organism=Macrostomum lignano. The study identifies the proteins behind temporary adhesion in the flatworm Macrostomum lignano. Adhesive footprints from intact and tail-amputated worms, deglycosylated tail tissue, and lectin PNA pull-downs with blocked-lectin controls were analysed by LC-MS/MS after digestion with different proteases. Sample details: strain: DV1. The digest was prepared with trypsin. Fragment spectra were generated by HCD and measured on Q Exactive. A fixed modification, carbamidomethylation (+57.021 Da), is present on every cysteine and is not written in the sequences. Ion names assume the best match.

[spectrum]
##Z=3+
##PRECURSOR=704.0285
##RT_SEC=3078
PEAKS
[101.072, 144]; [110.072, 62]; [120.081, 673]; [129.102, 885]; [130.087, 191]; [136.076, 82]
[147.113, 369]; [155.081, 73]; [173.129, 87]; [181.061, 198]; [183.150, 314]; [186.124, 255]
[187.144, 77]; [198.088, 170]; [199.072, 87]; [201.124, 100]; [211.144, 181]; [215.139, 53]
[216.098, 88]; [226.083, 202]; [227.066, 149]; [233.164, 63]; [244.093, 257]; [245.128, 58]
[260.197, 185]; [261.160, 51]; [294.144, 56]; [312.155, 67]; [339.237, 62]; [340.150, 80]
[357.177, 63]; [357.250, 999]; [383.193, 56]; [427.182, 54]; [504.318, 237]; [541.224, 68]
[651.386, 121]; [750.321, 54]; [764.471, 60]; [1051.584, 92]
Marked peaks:
147.113  y1 +K
260.197  y2 +L
357.250  y3 +P
504.318  y4 +F
651.386  y5 +F
764.471  y6 +L
1051.584  y9 +DAT
244.093  b2 +QD
357.177  b3 +L
129.102  y1-H2O
130.087  y1-NH3
339.237  y3-H2O
226.083  b2-H2O
227.066  b2-NH3
340.150  b3-NH3
427.182  b4-NH3
541.224  b5-H2O
101.072  a1
216.098  a2
173.129  internal LS-CO
183.150  internal PL-CO
186.124  internal GK
187.144  internal TL-CO
201.124  internal LS
211.144  internal PL
215.139  internal TL
233.164  internal LF-CO
245.128  internal FP
261.160  internal LF
120.081  immonium F
Likeliest peptide: QDLSDDTGKVDATLFFPLK
Confidence in the match: almost certain
Close rivals: none in contention
Molecular formula: C95H148N22O32 | Monoisotopic mass: 2109.0630 Da | Error: +0.3 ppm | Share of listed intensity explained: 87% | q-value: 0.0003 | Order not shown by the fragments: Q1-D2, S4-V10, D11-T13